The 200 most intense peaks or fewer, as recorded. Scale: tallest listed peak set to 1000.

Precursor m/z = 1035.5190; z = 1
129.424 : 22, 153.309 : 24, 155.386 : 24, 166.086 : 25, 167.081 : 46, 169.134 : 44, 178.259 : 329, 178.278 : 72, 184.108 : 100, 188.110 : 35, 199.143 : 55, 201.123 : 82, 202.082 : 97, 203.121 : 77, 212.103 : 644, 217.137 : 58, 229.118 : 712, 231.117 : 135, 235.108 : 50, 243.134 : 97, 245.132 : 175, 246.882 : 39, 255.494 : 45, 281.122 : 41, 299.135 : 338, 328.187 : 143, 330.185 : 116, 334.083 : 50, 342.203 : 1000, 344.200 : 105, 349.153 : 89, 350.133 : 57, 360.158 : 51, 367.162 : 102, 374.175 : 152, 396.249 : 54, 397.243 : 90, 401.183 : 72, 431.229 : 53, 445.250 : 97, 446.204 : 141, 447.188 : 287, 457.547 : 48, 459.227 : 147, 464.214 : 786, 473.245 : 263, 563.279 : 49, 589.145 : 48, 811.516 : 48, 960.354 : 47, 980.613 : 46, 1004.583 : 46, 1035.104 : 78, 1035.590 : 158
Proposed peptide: VEIMVPNSF
Conf.: firm, 99%
Modifications: none | Elemental formula: C47H74N10O14S | Theoretical neutral mass: 1034.5107 Da | Explained intensity: 73% | Bond coverage: 6 of 8 | Source protein: Integrin alpha-4 (ITGA4, P13612) | Neutral mass: 1034.512 Da
What each peak is:
y1	166.09
y3	367.16
y4	464.21
y5	563.28
b2	229.12
b3	342.20
b4	473.25
y2-18	235.11
y3-18	349.15
y4-18	446.20
y4-17	447.19
a2	201.12
a4	445.25
internal PN-28	184.11
internal NS	202.08
internal MV-28	203.12
internal PN	212.10
internal IM-28	217.14
internal MV	231.12
internal EI	243.13
internal IM	245.13
internal PNS-18	281.12
internal PNS	299.14
internal IMV	344.20
internal EIM	374.18

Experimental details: The biological source of the sample is Homo sapiens. The sample: clinical group: acute myeloid leukemia; extract: HLA-bound peptides (immunoprecipitation). The peptides were measured without protease digestion. MS/MS fragmentation: HCD.